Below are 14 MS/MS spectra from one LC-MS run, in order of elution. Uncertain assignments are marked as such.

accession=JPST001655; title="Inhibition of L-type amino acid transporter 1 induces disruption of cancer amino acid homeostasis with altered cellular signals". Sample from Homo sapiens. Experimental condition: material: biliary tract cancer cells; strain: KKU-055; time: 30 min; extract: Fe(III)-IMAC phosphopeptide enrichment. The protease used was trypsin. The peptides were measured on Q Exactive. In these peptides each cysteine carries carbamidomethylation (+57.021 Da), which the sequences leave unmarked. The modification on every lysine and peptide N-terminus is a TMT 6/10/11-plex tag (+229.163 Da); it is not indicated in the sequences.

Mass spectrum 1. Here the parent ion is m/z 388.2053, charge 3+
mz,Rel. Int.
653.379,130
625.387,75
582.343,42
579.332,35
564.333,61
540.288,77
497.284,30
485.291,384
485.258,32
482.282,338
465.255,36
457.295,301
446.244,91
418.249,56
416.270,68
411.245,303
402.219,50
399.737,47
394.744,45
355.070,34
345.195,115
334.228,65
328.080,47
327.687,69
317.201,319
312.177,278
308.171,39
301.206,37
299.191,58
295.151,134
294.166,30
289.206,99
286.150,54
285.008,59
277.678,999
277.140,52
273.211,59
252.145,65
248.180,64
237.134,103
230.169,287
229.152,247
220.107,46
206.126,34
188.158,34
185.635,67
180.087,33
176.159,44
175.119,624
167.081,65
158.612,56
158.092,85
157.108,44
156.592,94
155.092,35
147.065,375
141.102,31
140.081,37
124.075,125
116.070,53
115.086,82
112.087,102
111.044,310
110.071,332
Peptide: SVS(ph)PAVHR as its M+1 isotope
Assignment confidence: 0.99
Bond coverage: 7 of 7
Annotated peaks: 175.119 y1, 312.177 y2, 156.592 y2^2, 411.245 y3, 206.126 y3^2, 482.282 y4, 579.332 y5, 317.201 b1, 416.270 b2, 157.108 y1-18, 158.092 y1-17, 294.166 y2-18, 295.151 y2-17, 465.255 y4-17, 485.291 b3-98, 582.343 b4-98, 653.379 b5-98, 289.206 a1, 237.134 internal VH, 308.171 internal AVH, 110.071 H immonium, 112.087 R-17 immonium, 230.169 whole tag

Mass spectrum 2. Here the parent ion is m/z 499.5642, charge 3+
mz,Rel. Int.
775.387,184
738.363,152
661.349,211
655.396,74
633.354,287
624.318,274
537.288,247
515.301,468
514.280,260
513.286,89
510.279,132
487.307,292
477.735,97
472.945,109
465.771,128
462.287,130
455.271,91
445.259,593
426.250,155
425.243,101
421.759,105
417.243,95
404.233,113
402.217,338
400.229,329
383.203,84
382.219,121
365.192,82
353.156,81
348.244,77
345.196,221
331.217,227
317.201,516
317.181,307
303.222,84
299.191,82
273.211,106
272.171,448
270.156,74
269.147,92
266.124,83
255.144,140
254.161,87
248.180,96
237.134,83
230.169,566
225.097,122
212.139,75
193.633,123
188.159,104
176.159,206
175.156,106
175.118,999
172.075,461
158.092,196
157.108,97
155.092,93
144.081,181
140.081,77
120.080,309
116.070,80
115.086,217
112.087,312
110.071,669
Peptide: TNS(ph)FNSHQPR
Assignment confidence: 0.99
Bond coverage: 8 of 9
Annotated peaks: 175.118 y1, 272.171 y2, 400.229 y3, 537.288 y4, 269.147 y4^2, 624.318 y5, 738.363 y6, 331.217 b1, 445.259 b2, 157.108 y1-18, 158.092 y1-17, 254.161 y2-18, 255.144 y2-17, 382.219 y3-18, 383.203 y3-17, 514.280 b3-98, 661.349 b4-98, 775.387 b5-98, 303.222 a1, 225.097 internal SH, 266.124 internal HQ, 353.156 internal SHQ, 110.071 H immonium, 112.087 R-17 immonium, 120.080 F immonium, 230.169 whole tag

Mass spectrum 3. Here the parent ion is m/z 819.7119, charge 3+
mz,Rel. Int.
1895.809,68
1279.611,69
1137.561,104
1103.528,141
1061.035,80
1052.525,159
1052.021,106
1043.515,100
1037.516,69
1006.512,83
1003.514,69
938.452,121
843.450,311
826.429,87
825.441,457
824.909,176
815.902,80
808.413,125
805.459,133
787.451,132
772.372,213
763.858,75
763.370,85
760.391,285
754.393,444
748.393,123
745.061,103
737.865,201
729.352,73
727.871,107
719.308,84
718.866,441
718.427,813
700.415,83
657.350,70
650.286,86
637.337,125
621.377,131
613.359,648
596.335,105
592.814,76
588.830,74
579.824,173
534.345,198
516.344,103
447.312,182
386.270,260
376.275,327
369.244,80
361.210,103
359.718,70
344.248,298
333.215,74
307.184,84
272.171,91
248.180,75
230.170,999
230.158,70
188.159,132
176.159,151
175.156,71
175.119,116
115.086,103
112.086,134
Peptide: RSASPDYNRT(ph)N(deam)S(ph)PSSAK
Assignment confidence: 0.85
Bond coverage: 8 of 16
Annotated peaks: 376.275 y1, 447.312 y2, 534.345 y3, 621.377 y4, 718.427 y5, 359.718 y5^2, 386.270 b1, 843.450 b6, 1006.512 b7, 700.415 y5-18, 787.451 y6-98, 613.359 b4-18, 307.184 b4-18^2, 825.441 b6-18, 826.429 b6-17, 1103.528 b8-17, 737.865 b11-98^2, 516.344 a3, 112.086 R-17 immonium, 230.170 whole tag

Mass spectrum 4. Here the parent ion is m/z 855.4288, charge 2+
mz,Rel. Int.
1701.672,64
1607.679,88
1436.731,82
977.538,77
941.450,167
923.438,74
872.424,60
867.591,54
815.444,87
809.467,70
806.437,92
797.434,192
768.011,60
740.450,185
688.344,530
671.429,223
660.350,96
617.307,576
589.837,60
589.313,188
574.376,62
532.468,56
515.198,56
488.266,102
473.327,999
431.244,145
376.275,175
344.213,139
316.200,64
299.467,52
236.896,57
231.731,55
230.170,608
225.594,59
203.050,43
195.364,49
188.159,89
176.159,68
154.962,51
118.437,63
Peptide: NSGEAPSS(ph)PTPK
Assignment confidence: 0.98
Bond coverage: 10 of 11
Annotated peaks: 376.275 y1, 473.327 y2, 574.376 y3, 671.429 y4, 344.213 b1, 431.244 b2, 488.266 b3, 617.307 b4, 688.344 b5, 872.424 b7, 740.450 y5-98, 941.450 b8-98, 589.313 a4, 660.350 a5, 806.437 precursor-98^2, 230.170 whole tag

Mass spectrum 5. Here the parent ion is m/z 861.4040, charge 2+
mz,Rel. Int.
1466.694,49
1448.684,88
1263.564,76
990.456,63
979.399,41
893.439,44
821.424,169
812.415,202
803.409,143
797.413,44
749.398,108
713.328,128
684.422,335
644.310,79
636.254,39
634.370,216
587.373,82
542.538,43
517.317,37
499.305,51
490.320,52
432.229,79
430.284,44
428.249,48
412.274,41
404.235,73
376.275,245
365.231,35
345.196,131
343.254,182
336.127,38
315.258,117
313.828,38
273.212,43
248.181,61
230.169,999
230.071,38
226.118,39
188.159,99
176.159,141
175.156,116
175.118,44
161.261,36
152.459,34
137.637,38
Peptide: LSSS(ph)SSN(deam)DSGNK
Assignment confidence: 0.85
Bond coverage: 7 of 11
Annotated peaks: 376.275 y1, 490.320 y2, 634.370 y4, 749.398 y5, 343.254 b1, 430.284 b2, 517.317 b3, 412.274 b2-18, 499.305 b3-18, 990.456 b8-98, 315.258 a1, 812.415 precursor-98^2, 230.169 whole tag

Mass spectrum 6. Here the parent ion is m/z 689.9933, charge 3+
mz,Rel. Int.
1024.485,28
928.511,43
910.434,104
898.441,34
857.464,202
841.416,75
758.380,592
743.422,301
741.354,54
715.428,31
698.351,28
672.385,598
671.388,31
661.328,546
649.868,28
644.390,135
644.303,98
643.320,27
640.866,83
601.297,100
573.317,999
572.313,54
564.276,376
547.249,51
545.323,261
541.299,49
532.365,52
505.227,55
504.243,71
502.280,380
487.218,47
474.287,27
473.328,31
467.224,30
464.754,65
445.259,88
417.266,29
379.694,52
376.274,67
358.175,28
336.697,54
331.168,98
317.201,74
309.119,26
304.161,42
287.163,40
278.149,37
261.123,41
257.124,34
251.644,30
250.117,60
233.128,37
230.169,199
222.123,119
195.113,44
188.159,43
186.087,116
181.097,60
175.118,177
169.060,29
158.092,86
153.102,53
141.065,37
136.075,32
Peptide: SQGAVANANST(ph)PPPYER
Assignment confidence: 0.90
Other contenders: SQGAVANANS(ph)TPPPYER (0.10)
Too few site-determining ions to place the modification firmly.
Bond coverage: 13 of 16
Annotated peaks, assuming the first: 175.118 y1, 304.161 y2, 467.224 y3, 564.276 y4, 661.328 y5, 331.168 y5^2, 758.380 y6, 379.694 y6^2, 317.201 b1, 445.259 b2, 502.280 b3, 573.317 b4, 672.385 b5, 743.422 b6, 857.464 b7, 158.092 y1-17, 547.249 y4-17, 643.320 y5-18, 644.303 y5-17, 741.354 y6-17, 841.416 y7-98, 417.266 a2, 474.287 a3, 545.323 a4, 644.390 a5, 715.428 a6, 186.087 internal QG, 195.113 internal PP, 233.128 internal PY-28, 257.124 internal QGA, 261.123 internal PY, 358.175 internal PPY, 487.218 internal PPYE, 136.075 Y immonium, 230.169 whole tag

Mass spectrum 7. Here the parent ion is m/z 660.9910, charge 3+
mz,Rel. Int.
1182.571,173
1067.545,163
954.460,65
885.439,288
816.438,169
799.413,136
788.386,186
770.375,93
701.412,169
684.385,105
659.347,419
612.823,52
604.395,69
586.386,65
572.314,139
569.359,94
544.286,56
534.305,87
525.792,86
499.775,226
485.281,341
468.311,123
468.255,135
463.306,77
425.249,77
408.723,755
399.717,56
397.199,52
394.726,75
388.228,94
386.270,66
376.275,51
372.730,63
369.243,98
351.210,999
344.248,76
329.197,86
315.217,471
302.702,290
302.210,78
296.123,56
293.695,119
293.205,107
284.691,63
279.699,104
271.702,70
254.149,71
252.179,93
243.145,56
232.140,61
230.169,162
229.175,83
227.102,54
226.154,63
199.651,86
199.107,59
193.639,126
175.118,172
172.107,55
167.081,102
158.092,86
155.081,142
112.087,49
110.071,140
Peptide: RVTNDIS(ph)PESSPGVGR as its M+1 isotope
Assignment confidence: 0.80
Other contenders: RVT(ph)N(deam)DISPESSPGVGR (0.15)
Annotated peaks, assuming the first: 175.118 y1, 232.140 y2, 388.228 y4, 485.281 y5, 243.145 y5^2, 572.314 y6, 659.347 y7, 788.386 y8, 885.439 y9, 386.270 b1, 193.639 b1^2, 586.386 b3, 293.695 b3^2, 158.092 y1-17, 468.255 y5-17, 770.375 y8-18, 954.460 y10-98, 1067.545 y11-98, 1182.571 y12-98, 468.311 b2-17, 569.359 b3-17, 284.691 b3-18^2, 399.717 b5-17^2, 254.149 internal PGV, 112.087 R-17 immonium, 230.169 whole tag

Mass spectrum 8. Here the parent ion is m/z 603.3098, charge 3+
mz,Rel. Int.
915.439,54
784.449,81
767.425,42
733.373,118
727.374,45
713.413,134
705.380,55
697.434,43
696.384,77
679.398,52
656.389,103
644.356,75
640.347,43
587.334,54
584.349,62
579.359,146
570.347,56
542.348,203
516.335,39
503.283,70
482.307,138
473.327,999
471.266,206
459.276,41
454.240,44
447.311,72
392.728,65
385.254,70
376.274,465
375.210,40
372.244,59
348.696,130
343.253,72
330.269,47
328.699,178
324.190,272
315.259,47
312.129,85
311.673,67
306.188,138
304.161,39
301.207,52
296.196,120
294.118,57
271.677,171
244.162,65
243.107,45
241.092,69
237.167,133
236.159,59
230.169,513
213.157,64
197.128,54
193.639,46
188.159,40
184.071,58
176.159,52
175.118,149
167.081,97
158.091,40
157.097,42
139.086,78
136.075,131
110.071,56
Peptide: AASQGSDS(ph)PLLPAQR as its M+1 isotope
Assignment confidence: 0.75
Other contenders: AASQGS(ph)DSPLLPAQR as its M+1 isotope (0.15)
Too few site-determining ions to place the modification firmly.
Annotated peaks, assuming the first: 175.118 y1, 471.266 y4, 584.349 y5, 697.434 y6, 301.207 b1, 372.244 b2, 459.276 b3, 587.334 b4, 644.356 b5, 158.091 y1-17, 454.240 y4-17, 915.439 b8-98, 230.169 whole tag

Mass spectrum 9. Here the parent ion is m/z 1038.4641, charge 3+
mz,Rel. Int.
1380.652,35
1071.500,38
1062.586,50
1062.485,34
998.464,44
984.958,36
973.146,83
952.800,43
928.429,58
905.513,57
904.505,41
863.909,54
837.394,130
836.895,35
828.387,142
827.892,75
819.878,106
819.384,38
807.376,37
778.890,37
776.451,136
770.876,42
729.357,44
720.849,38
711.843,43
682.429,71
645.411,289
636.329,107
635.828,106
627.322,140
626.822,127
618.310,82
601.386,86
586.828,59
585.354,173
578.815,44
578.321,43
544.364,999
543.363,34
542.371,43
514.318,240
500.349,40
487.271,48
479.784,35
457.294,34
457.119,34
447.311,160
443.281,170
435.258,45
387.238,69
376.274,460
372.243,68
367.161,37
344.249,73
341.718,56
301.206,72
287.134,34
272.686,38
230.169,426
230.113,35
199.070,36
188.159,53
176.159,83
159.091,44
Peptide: RRAS(ph)WASENGETDAEGT(ph)QMTPAK as its M+2 isotope
Assignment confidence: 0.50
Other contenders: RRAS(ph)WASENGET(ph)DAEGTQMTPAK as its M+2 isotope (0.25); RRAS(ph)WAS(ph)EN(deam)GETDAEGTQMTPAK as its M+1 isotope (0.05)
Annotated peaks, assuming the first: 376.274 y1, 447.311 y2, 544.364 y3, 272.686 y3^2, 645.411 y4, 776.451 y5, 904.505 y6, 542.371 b2, 682.429 b4-98, 341.718 b4-98^2, 778.890 b12-98^2, 159.091 W immonium, 230.169 whole tag, 905.513 y6 isotope

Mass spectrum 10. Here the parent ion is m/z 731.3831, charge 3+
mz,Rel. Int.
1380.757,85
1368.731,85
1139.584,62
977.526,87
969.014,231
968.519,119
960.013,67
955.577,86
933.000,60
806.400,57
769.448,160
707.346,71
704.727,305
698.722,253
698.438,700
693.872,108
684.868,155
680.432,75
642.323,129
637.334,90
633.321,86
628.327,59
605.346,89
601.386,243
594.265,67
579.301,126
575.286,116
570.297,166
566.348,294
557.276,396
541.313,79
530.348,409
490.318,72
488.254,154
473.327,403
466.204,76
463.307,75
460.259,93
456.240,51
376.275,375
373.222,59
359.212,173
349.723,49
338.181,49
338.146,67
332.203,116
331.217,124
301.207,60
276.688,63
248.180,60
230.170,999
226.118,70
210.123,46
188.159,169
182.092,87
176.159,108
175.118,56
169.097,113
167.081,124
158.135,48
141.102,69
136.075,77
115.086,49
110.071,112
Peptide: EESPTRIN(deam)GS(ph)IPAGPK
Assignment confidence: 0.90
Bond coverage: 9 of 15
Annotated peaks: 376.275 y1, 473.327 y2, 530.348 y3, 601.386 y4, 698.438 y5, 349.723 y5^2, 359.212 b1, 488.254 b2, 575.286 b3, 579.301 b8^2, 557.276 b3-18, 456.240 b6-18^2, 1139.584 b8-18, 570.297 b8-18^2, 642.323 b10-98^2, 331.217 a1, 460.259 a2, 698.722 precursor-98^3, 141.102 internal PA-28, 169.097 internal PA, 226.118 internal PAG, 230.170 whole tag

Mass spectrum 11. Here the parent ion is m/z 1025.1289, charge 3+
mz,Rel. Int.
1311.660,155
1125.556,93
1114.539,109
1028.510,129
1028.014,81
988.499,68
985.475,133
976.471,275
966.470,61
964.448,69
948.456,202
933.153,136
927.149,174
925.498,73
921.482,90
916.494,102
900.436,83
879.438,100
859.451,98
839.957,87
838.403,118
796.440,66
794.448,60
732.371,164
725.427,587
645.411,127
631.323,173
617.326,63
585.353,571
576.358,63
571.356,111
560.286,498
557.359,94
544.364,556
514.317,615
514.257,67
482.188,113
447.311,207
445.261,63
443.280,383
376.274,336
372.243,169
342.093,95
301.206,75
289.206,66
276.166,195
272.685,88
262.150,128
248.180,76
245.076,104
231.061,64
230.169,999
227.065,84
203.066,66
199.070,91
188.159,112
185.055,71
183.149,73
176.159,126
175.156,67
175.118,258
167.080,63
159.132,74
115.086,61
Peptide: SQDATFS(ph)PGS(ph)EQAEKS(ph)PGPIVSR
Assignment confidence: 0.65
Annotated peaks: 175.118 y1, 262.150 y2, 571.356 y5, 725.427 y7, 445.261 b2, 560.286 b3, 631.323 b4, 732.371 b5, 879.438 b6, 794.448 y8-98, 576.358 y9-98^2, 948.456 b7-98, 289.206 a1, 230.169 whole tag

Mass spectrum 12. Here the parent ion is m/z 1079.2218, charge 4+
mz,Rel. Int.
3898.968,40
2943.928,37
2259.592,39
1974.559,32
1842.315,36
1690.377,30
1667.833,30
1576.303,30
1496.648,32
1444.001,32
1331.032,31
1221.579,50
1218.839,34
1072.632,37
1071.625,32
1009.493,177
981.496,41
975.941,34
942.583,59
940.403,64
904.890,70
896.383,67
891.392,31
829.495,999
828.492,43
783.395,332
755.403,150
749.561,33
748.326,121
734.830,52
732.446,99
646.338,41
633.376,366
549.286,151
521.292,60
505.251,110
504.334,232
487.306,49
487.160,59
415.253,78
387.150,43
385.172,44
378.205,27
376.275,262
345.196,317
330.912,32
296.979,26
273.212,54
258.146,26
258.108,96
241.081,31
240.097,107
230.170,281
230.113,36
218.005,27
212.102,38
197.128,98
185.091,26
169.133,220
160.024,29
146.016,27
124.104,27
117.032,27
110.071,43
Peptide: N(deam)GFPHPEPDCNPS(ph)EAAS(ph)EESNSEIEQEIPVEQK
Assignment confidence: 0.90
Bond coverage: 14 of 32
Annotated peaks: 376.275 y1, 504.334 y2, 633.376 y3, 732.446 y4, 829.495 y5, 415.253 y5^2, 942.583 y6, 1071.625 y7, 345.196 b1, 549.286 b3, 646.338 b4, 783.395 b5, 1009.493 b7, 505.251 b7^2, 1221.579 b9, 748.326 b11^2, 487.306 y2-17, 521.292 a3, 755.403 a5, 981.496 a7, 169.133 internal PV-28, 197.128 internal PV, 212.102 internal NP, 230.113 internal EQ-28, 240.097 internal EQ-18, 258.108 internal EQ, 387.150 internal EQE, 487.160 internal PDCN, 110.071 H immonium, 230.170 whole tag, 1072.632 y7 isotope

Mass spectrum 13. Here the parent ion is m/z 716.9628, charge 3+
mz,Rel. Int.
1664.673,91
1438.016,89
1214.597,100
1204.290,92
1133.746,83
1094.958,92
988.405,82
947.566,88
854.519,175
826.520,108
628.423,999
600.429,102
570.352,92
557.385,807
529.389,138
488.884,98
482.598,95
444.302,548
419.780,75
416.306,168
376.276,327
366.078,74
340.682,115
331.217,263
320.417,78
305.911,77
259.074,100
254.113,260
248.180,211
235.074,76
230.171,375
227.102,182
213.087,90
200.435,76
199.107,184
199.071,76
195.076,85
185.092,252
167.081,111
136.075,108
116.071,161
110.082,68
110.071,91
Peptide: TLLAPEM(ox)EDNEMSCS(ph)P
Assignment confidence: 0.70
Other contenders: TLLAPEM(ox)EDNEMS(ph)CSP (0.10); TLLAPEMEDNEM(ox)S(ph)CSP (0.05)
Too few site-determining ions to place the modification firmly.
Annotated peaks, assuming the first: 116.071 y1, 331.217 b1, 444.302 b2, 557.385 b3, 628.423 b4, 854.519 b6, 185.092 y2-98, 416.306 a2, 529.389 a3, 600.429 a4, 826.520 a6, 199.107 internal PE-28, 227.102 internal PE, 230.171 whole tag

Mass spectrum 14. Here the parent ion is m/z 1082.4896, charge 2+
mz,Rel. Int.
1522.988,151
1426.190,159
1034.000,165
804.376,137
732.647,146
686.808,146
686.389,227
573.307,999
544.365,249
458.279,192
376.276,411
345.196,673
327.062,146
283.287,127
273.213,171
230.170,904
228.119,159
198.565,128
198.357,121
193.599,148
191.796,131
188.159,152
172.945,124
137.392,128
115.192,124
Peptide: DIDLFGS(ph)DNEEEDK
Assignment confidence: 0.80
Annotated peaks: 376.276 y1, 345.196 b1, 458.279 b2, 573.307 b3, 686.389 b4, 230.170 whole tag